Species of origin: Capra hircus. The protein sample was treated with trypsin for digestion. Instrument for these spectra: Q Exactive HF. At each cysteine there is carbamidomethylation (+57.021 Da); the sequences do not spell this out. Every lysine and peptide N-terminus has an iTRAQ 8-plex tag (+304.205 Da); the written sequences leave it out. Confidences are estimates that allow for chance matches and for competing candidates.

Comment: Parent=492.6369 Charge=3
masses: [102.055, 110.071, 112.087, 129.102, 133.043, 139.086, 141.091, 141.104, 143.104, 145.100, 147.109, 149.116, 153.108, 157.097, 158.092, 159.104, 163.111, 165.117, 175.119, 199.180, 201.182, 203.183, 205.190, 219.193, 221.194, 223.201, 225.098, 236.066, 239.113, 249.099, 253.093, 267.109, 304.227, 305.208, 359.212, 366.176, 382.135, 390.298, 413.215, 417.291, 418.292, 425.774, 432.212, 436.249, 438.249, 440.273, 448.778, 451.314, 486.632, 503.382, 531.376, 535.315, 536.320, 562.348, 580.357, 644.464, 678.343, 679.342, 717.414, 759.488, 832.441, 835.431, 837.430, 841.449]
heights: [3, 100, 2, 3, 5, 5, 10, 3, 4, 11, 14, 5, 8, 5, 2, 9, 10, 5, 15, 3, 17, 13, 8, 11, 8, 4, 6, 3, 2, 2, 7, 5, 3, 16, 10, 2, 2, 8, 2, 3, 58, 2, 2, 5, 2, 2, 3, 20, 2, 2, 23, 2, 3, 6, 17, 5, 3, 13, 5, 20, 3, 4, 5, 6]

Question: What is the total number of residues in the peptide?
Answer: The peptide is 7 residues long.

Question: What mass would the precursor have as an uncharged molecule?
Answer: Neutral mass: 1474.889 Da; formula: (m/z − 1.00728) × 3.

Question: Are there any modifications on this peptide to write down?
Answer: Nope.

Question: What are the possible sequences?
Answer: IILDHEK, very strong, 99%

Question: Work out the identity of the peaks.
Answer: 451.314 [y1 +K], 580.357 [y2 +E], 717.414 [y3 +H], 359.212 [y3++], 832.441 [y4 +D], 418.292 [b1 +I], 531.376 [b2 +I], 644.464 [b3 +L], 759.488 [b4 +D], 448.778 [b5++ +H], 562.348 [y2-H2O], 390.298 [a1], 503.382 [a2], 486.632 [p-H2O+++], 225.098 [internal-DH-CO], 239.113 [internal-HE-CO], 249.099 [internal-HE-H2O], 253.093 [internal-DH], 267.109 [internal-HE], 366.176 [internal-LDH], 382.135 [internal-DHE], 102.055 [immonium E], 110.071 [immonium H], 305.208 [intact tag]

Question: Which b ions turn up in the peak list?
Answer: b1, b2, b3, b4 and b5.